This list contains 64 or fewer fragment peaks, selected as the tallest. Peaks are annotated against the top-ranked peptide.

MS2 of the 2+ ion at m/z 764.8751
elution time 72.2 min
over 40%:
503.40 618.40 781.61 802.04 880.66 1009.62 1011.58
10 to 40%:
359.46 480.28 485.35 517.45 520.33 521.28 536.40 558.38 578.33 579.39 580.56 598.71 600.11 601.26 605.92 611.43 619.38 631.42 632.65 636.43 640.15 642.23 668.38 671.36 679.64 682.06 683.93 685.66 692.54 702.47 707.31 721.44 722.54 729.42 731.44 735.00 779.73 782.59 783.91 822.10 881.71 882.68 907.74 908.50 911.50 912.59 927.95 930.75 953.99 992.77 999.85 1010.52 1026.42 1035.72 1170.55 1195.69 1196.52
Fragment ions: 359.46 y3; 485.35 y5-H2O; 503.40 y5; 520.33 b4; 521.28 b4 isotope; 598.71 y10^2; 618.40 y6; 619.38 y6 isotope; 631.42 b5-H2O; 781.61 y7; 782.59 y7 isotope; 880.66 y8; 881.71 y8 isotope; 911.50 b7; 912.59 b7 isotope; 1009.62 y9; 1010.52 y9 isotope; 1170.55 b10; 1195.69 y10; 1196.52 y10 isotope
Suggested sequence: IGYWEVYDGSAIR
Confidence: firm
PTMs: none | Monoisotopic mass: 1527.7358 Da | Error: -0.1 ppm | Bonds covered: 7 of 12 | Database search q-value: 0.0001 | From protein: Cilia- and flagella-associated protein 52 (TBC1D24L, A0A8V1AQ96) | Residues: 525-537 | Taxon: Gallus gallus | Order taken from the database: I1-Y3, G9-S10, A11-R13

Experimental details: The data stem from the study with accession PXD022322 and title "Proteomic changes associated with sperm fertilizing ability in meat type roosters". The origin of the sample is Gallus gallus. Proteins were cut into peptides with trypsin. The measurements were made on LTQ Orbitrap Velos. The fragment scans are low resolution (about ±0.5 m/z).